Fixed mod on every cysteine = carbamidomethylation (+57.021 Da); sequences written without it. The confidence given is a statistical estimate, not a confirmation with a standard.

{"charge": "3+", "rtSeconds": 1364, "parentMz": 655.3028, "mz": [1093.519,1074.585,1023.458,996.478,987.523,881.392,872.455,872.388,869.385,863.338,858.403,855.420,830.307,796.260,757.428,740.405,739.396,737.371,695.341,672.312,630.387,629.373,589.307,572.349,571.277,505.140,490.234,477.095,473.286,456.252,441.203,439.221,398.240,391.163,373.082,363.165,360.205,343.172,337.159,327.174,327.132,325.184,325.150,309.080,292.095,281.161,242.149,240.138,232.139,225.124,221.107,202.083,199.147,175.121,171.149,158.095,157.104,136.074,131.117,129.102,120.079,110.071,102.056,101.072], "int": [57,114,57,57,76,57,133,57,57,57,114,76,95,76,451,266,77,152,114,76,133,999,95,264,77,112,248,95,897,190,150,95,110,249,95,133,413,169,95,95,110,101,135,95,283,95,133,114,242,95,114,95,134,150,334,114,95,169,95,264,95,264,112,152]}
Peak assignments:
- imm. Q, 101.072
- y1-NH3, 158.095
- a2, 171.149
- y1, 175.121
- b2, 199.147
- y2, 232.139
- int(LQ), 242.149
- int(SGM[+15.9949]), 292.095
- b4-H2O, 325.184
- y3-NH3, 343.172
- y3, 360.205
- int(VSGM[+15.9949]), 391.163
- int(QGVL), 398.240
- y4-NH3, 456.252
- y4, 473.286
- b5, 490.234
- int(CNDD), 505.140
- y5, 572.349
- b6, 589.307
- y6, 629.373
- y7-NH3, 740.405
- y7, 757.428
- y8-NH3, 855.420
- y8, 872.455
Best candidate: VVSGM[+15.9949]VNCNDDQGVLQGR
Est. probability: 99%
PTMs: oxidation on M5
Molecular formula: C77H130N26O30S2
Calculated mass: 1962.8888 Da
Matched intensity: 60%
Bond coverage: 11 of 17
Protein match: Protein-glutamine gamma-glutamyltransferase 2 (TGM2, A0A5F9DES5)
Protein positions: 375-392
Taxon: Oryctolagus cuniculus

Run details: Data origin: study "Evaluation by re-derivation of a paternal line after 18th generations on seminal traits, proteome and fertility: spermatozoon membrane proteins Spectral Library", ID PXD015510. The specimen is from Oryctolagus cuniculus cuniculus. Experimental condition: strain: paternal line R; material: spermatozoa. Protease for the digest: trypsin. What were the spectra measured on? TripleTOF 5600.